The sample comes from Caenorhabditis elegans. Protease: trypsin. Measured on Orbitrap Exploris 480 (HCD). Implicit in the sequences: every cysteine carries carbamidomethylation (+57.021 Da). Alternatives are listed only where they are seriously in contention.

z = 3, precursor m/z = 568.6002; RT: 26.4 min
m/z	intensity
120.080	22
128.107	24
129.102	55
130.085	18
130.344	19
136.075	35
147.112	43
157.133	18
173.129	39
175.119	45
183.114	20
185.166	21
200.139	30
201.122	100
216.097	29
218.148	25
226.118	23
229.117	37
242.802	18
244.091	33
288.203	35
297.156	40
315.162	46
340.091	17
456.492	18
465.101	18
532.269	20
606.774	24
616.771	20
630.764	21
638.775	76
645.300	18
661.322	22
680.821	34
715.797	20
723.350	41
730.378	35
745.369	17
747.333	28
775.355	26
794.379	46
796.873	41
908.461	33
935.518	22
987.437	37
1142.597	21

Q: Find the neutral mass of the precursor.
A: Evaluating 3 × (m/z − 1.00728) gives 1702.779 Da.

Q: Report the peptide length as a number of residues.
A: 14 amino acid residues.

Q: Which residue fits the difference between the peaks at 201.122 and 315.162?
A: Spacing 114.040 -> asparagine (N), residue mass 114.043.

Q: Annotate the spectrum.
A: {"175.12": "y1", "288.20": "y2", "532.27": "y4", "661.32": "y5", "775.36": "y6", "638.78": "y10^2", "201.12": "b2", "315.16": "b3", "987.44": "y8-CH4SO", "606.77": "y10-CH4SO^2", "183.11": "b2-H2O", "297.16": "b3-H2O", "173.13": "a2"}

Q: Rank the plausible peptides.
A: VTNLPQEM[+15.9949]NEDELR 99%

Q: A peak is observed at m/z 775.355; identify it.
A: Peak at m/z 775.355, assigned y6: the last 6 residues (NEDELR), charge 1+.

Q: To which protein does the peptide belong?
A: Eukaryotic translation initiation factor 3 subunit G (eif-3.G, Q19706), residues 186 to 199.

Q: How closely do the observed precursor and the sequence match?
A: Error -2.6 ppm vs. calculated m/z 568.6017.